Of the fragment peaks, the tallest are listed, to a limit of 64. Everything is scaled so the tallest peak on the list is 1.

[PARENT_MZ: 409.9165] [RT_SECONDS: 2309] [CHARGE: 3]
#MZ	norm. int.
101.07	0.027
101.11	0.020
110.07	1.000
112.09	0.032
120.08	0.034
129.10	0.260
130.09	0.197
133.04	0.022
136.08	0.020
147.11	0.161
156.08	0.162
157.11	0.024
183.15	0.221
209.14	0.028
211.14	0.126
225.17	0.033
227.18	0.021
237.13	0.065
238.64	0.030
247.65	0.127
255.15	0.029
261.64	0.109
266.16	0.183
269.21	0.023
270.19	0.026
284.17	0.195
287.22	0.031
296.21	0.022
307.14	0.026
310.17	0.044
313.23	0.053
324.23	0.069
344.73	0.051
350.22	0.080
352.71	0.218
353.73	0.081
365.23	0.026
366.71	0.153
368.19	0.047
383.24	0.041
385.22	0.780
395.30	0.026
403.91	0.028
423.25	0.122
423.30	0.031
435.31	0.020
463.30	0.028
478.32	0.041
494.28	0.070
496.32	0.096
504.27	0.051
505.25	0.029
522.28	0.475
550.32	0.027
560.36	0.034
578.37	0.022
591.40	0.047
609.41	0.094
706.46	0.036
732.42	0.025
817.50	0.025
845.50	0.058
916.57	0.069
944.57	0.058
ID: RLDHPLLVHK
Match confidence: confident
Competing matches: none close
Formula: C56H94N18O13 | Monoisotopic mass: 1226.7248 Da | Explained intensity: 83% | Cleavages seen: 8 of 9 | Protein's organism: Equus caballus | Observed mass: 1226.728 Da | Residues the ladder does not order: R1-L2
Peak assignments:
  101.11 imm(K)
  110.07 imm(H)
  112.09 imm(R-NH3)
  129.10 y1-H2O
  130.09 y1-NH3
  147.11 y1
  183.15 int(PL-CO)
  209.14 int(VH-CO)
  211.14 int(PL)
  227.18 int(LL)
  237.13 int(VH)
  261.64 b4^2+
  266.16 y2-H2O
  270.19 b2
  284.17 y2
  310.17 b5^2+
  324.23 int(PLL)
  350.22 int(LVH)
  353.73 y6^2+
  365.23 y3-H2O
  366.71 b6^2+
  368.19 b3-NH3
  383.24 y3
  385.22 b3
  403.91 precursor-H2O^3+
  423.25 b7^2+
  423.30 int(PLLV)
  463.30 int(LLVH)
  478.32 y4-H2O
  494.28 a4
  496.32 y4
  504.27 b4-H2O
  505.25 b4-NH3
  522.28 b4
  560.36 int(PLLVH)
  609.41 y5
  706.46 y6
  732.42 b6
  817.50 a7
  845.50 b7
  916.57 a8
  944.57 b8

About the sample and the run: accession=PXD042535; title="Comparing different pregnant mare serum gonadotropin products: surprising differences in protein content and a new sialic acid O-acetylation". Taxonomy: Equus caballus. The sample: material: pregnant mare serum gonadotropin product; product: company D. Protein cleavage by trypsin. Instrument: Q Exactive.